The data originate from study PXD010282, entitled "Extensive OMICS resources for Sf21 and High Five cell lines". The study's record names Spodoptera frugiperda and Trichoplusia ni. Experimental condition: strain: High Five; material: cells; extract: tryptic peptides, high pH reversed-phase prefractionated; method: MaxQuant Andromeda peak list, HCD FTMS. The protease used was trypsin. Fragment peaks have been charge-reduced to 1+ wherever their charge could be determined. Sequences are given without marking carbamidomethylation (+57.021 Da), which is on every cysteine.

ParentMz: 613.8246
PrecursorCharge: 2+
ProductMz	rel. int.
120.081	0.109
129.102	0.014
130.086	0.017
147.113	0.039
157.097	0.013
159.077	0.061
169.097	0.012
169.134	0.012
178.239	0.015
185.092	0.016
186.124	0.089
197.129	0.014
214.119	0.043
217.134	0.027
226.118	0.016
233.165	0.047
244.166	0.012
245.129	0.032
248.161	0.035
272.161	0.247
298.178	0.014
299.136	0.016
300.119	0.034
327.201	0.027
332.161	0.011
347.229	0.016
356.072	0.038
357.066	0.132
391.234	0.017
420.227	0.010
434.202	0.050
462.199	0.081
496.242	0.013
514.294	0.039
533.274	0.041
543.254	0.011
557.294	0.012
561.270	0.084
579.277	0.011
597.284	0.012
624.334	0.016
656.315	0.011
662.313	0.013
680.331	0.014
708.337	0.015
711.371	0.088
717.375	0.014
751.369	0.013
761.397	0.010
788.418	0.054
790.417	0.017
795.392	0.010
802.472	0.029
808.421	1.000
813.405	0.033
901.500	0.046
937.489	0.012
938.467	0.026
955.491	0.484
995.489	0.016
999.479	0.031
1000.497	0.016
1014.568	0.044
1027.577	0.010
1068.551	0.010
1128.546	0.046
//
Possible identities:
  TGIFPSNYVTK, 50%
  TGLFPSNYVTK, 50%
Peak annotations (top candidate):
120.081 → Imm-F
129.102 → y1-H2O
130.086 → y1-NH3
147.113 → y1
157.097 → internal PS-CO
159.077 → b2
185.092 → internal PS
217.134 → internal FP-CO
244.166 → a3
245.129 → internal FP
248.161 → y2
272.161 → b3
299.136 → internal PSN
332.161 → internal FPS
347.229 → y3
462.199 → internal PSNY
561.270 → internal PSNYV
624.334 → y5
662.313 → internal PSNYVT
711.371 → y6
790.417 → y7-H2O
808.421 → y7
938.467 → y8-NH3
955.491 → y8